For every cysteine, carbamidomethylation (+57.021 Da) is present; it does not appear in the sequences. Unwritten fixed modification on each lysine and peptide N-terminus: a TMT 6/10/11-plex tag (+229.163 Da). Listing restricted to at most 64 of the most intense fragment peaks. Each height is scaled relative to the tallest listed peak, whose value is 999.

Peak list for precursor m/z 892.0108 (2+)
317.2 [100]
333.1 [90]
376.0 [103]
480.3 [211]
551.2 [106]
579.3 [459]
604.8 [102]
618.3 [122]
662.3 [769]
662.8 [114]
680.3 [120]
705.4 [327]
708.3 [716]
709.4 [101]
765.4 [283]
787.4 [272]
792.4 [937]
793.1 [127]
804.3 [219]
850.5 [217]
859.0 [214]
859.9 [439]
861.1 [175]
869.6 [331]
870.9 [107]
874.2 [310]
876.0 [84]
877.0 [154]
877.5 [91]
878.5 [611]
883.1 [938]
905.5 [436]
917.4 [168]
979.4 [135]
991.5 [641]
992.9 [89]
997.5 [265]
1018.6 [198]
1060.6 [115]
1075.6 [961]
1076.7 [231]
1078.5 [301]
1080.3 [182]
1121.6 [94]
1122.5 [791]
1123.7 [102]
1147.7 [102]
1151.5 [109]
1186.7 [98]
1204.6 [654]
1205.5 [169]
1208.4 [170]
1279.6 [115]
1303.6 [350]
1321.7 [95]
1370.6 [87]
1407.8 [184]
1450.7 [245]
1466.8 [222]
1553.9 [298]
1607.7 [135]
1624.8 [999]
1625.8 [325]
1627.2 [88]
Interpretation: SYVEGLLSSNQK (almost certain)
Molecular formula: C73[13C]8H133N17[15N]2O25
Calculated monoisotopic mass: 1781.9929 Da
Precursor error: +7.9 ppm
Intensity explained: 55%
Bond coverage: 11 of 11
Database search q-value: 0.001
Source protein: Phosphate acetyltransferase (pta, P0A9M8)
Residues: 73-84
Protein's organism: Escherichia coli
Termini: one end was not made by the enzyme
Order not fixed by the main ion series: none
Fragment assignments:
618.3,y3
705.4,y4
792.4,y5
905.5,y6
1018.6,y7
1075.6,y8
1204.6,y9
1303.6,y10
1466.8,y11
317.2,b1
480.3,b2
579.3,b3
708.3,b4
765.4,b5
878.5,b6
991.5,b7
1078.5,b8
1279.6,b10
1407.8,b11
1186.7,y9-H2O
1060.6,b8-H2O
1147.7,b9-H2O
551.2,a3
680.3,a4
850.5,a6
883.1,prec-H2O 2+
709.4,b4 M+1
1076.7,y8 M+1
1205.5,y9 M+1

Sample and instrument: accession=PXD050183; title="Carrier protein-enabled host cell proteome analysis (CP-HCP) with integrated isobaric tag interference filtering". In terms of species, the sample is from Escherichia coli. Conditions of this sample: strain: DH5-alpha; material: cell lysate digest; medium: LB broth. The proteins underwent trypsin digestion. Instrument and fragmentation method: Orbitrap Fusion, CID. MS2 resolution: low (0.5 m/z tolerance).